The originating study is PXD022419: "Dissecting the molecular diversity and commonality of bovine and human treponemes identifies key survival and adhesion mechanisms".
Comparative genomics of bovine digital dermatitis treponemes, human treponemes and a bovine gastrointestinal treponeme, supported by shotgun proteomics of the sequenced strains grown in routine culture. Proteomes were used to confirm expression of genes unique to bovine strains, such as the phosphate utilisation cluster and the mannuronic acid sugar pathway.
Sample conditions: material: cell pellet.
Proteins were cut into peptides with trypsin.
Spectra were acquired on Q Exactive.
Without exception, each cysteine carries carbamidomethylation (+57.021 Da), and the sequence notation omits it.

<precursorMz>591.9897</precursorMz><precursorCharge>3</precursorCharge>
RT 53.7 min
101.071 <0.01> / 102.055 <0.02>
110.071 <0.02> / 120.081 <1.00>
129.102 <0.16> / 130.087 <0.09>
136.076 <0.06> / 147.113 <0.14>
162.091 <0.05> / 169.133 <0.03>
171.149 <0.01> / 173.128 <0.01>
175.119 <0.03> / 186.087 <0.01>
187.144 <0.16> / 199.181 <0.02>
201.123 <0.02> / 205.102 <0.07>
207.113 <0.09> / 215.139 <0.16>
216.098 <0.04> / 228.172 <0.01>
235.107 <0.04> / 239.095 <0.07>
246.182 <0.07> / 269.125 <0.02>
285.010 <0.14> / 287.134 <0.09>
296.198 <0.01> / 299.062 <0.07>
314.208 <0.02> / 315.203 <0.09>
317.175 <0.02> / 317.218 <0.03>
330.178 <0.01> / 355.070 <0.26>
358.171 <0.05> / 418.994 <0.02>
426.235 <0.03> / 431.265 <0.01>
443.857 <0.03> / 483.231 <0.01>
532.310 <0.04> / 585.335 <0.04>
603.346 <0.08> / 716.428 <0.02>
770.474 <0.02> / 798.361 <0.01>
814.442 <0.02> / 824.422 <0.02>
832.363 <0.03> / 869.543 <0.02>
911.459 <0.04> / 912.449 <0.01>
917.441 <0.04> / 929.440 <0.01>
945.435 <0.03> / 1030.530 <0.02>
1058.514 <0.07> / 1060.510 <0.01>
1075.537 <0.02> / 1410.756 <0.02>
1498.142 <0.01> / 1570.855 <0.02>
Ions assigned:
120.081	imm(F)
129.102	y_1-H2O
130.087	y_1-NH3
147.113	y_1
186.087	int NA
207.113	a_2
216.098	int TN
228.172	y_2-H2O
235.107	b_2
246.182	y_2
269.125	int ATN-H2O
287.134	int ATN
317.218	y_3
358.171	int ATNA
431.265	y_4
483.231	int DNPR
532.310	y_5
585.335	y_6-H2O
603.346	y_6
716.428	y_7
814.442	b_15 2+
832.363	b_7
945.435	b_8
1030.530	a_9
1058.514	b_9
Candidates:
1. FSDNPRDLLIATNAVK (confidence 0.99)
Modified residues: none
Chemical formula: C78H128N22O25
Calculated monoisotopic mass: 1772.9421 Da
Precursor mass error: +2.9 ppm
Share of listed intensity explained: 57%
Cleavages seen: 10 of 15
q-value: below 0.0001
Probable co-eluting peptide: TLVVTLIQPAK (2+), giving b_2 215.139, b_3 314.208, y_3 315.203, y_7 770.474, y_8 869.543